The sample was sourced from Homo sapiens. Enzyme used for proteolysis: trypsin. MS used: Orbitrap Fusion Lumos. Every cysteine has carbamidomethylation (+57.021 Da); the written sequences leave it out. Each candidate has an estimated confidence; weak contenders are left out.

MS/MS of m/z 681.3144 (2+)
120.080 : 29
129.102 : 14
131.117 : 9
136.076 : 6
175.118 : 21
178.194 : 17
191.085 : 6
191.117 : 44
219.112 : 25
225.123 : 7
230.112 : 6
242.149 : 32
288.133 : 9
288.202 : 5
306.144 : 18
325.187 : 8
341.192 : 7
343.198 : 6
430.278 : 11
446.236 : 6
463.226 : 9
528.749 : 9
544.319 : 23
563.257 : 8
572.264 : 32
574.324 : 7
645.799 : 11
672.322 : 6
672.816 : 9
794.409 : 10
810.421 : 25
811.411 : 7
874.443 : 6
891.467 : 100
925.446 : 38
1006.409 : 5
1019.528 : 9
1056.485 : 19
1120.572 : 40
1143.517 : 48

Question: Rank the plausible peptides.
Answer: AFSMDEHNAALR - 0.99

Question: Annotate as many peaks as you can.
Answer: y1 (175.118), y2 (288.202), y4 (430.278), y5 (544.319), y6++ (341.192), y7 (810.421), y8 (925.446), y8++ (463.226), y9 (1056.485), y9++ (528.749), y10 (1143.517), y10++ (572.264), y11++ (645.799), b2 (219.112), b3 (306.144), y10-H2O++ (563.257), b3-H2O (288.133), a2 (191.117), imm F (120.080)

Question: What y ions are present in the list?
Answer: y1, y2, y4, y5, y6, y7, y8, y9, y10 and y11.

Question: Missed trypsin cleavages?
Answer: Missed cleavages: none.

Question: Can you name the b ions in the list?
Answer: b2 and b3.

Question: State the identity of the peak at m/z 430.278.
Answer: m/z: 430.278 | Ion: y4 | Description: the last 4 residues (AALR), charge 1+